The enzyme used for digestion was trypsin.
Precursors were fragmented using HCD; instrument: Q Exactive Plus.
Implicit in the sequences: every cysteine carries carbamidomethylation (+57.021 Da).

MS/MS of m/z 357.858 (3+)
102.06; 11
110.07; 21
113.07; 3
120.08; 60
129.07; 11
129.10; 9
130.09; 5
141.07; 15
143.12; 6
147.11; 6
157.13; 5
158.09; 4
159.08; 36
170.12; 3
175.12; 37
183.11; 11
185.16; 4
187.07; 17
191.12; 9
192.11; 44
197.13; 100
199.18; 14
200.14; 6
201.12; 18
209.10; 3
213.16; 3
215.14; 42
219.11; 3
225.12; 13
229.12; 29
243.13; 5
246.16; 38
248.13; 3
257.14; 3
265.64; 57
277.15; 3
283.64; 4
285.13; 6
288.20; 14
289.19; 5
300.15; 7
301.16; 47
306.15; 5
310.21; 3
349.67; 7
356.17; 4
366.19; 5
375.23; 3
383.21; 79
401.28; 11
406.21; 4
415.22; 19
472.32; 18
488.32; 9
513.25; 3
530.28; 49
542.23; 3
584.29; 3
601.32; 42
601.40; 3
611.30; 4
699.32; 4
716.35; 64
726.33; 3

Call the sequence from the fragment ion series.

With m/z 357.858 and charge 3+, the precursor has a neutral mass of 1070.552 Da.

y-ion ladder, read starting at the C-terminus, from H2O plus a proton (19.018):
y1 175.12: +156.10 = R
y2 246.16: +71.04 = A
y3 383.21: +137.05 = H
y4 530.28: +147.07 = F
y5 601.32: +71.04 = A
y6 716.35: +115.03 = D
Spacing between the final y ion and MH+: 355.21 = unidentified residues

Putting the steps together: [gap 355.21]DAFHAR. This is not a full sequence.

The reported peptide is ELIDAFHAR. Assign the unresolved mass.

355.21: ELI, 355.211 by calculation
Peptide mass: 1070.551 Da (calculated).

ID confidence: almost certain, 99%
Fragment ions: {"y1": 175.12, "y2": 246.16, "y3": 383.21, "y3^2": 192.11, "y4": 530.28, "y4^2": 265.64, "y5": 601.32, "y5^2": 301.16, "y6": 716.35, "y7^2": 415.22, "y7^3": 277.15, "b2": 243.13, "y1-NH3": 158.09, "y3-NH3": 366.19, "y4-NH3": 513.25, "y5-NH3": 584.29, "y6-NH3": 699.32, "y6-H2O^2": 349.67, "y7-H2O^2": 406.21, "b2-H2O": 225.12, "a1": 102.06, "a2": 215.14, "internal DA-CO": 159.08, "internal DA": 187.07, "internal AF-CO": 191.12, "internal ID-CO": 201.12, "internal HA": 209.10, "internal AF": 219.11, "internal ID": 229.12, "internal FH": 285.13, "internal IDA": 300.15, "internal AFH": 356.17, "H immonium": 110.07, "F immonium": 120.08}